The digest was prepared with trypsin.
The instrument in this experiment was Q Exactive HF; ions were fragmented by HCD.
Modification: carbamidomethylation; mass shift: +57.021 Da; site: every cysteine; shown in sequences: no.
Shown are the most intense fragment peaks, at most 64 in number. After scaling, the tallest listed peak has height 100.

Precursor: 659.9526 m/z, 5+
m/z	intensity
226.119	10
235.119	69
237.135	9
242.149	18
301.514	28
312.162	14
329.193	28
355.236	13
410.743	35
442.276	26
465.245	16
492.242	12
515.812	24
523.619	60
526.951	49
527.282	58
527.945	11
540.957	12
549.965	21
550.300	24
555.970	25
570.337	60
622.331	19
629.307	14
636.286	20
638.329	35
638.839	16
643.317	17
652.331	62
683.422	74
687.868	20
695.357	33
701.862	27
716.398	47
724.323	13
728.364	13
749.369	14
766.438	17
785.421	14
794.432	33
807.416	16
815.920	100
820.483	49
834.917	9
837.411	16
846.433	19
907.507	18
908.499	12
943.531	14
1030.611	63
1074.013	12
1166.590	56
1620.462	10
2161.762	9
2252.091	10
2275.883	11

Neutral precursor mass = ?
3294.727 Da, found by subtracting 1.00728 from the m/z and multiplying the difference by 5.

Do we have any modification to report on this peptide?
No modifications to list.

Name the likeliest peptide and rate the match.
RPAPSWVLSGDHVIDPHGSAWPIHLQLPGR (prob. 99%)

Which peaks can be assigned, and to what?
235.119 [PH internal] | 237.135 [b2-NH3] | 242.149 [LQ internal] | 312.162 [y3-NH3] | 329.193 [y3] | 355.236 [LQL internal] | 410.743 [y7++] | 442.276 [y4] | 465.245 [DHVI internal] | 515.812 [y9++] | 523.619 [y14+++] | 555.970 [y15+++] | 570.337 [y5] | 636.286 [PHGSAW internal] | 638.329 [PAPSWV internal] | 643.317 [b12-H2O++] | 652.331 [b12++] | 683.422 [y6] | 695.357 [b6] | 701.862 [b13++] | 716.398 [y13++] | 766.438 [a7] | 794.432 [b7] | 807.416 [b15-NH3++] | 815.920 [b15++] | 820.483 [y7] | 907.507 [b8] | 1030.611 [y9] | 1166.590 [b11]

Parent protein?
Lipid II isoglutaminyl synthase (glutamine-hydrolyzing) subunit MurT (murT, A0ABY6I485), residues 224 to 253.